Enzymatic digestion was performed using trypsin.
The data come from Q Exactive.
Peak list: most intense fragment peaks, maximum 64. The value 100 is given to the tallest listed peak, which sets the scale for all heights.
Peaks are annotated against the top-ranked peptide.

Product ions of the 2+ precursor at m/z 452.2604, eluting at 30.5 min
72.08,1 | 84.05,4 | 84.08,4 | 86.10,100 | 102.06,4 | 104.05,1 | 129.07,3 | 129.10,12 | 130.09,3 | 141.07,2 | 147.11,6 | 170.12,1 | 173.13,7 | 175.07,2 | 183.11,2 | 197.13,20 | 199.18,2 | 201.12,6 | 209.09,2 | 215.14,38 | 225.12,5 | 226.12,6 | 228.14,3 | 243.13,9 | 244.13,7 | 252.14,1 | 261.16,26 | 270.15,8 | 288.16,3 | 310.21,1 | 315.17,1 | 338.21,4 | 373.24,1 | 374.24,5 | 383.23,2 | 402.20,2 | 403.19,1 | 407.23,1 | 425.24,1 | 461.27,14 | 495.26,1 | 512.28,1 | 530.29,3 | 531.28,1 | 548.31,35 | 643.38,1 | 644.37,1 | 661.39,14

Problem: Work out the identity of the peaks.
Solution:
147.11: y1
261.16: y2
374.24: y3
461.27: y4
548.31: y5
661.39: y6
243.13: b2
129.10: y1-H2O
130.09: y1-NH3
244.13: y2-NH3
530.29: y5-H2O
531.28: y5-NH3
643.38: y6-H2O
225.12: b2-H2O
338.21: b3-H2O
425.24: b4-H2O
102.06: a1
215.14: a2
173.13: int(LS-CO)
175.07: int(SS)
183.11: int(LS-H2O)
201.12: int(LS)
228.14: int(IN)
270.15: int(LSS-H2O)
288.16: int(LSS)
315.17: int(SIN)
402.20: int(SSIN)
84.05: E-H2O immonium
84.08: K-NH3 immonium
86.10: L/I immonium

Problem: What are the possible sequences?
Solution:
* ELLSSINK, probability 99%

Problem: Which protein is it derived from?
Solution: Uncharacterized protein (FUG_LOCUS257747, A0A2H3G442, Gibberella zeae), residues 338 to 345.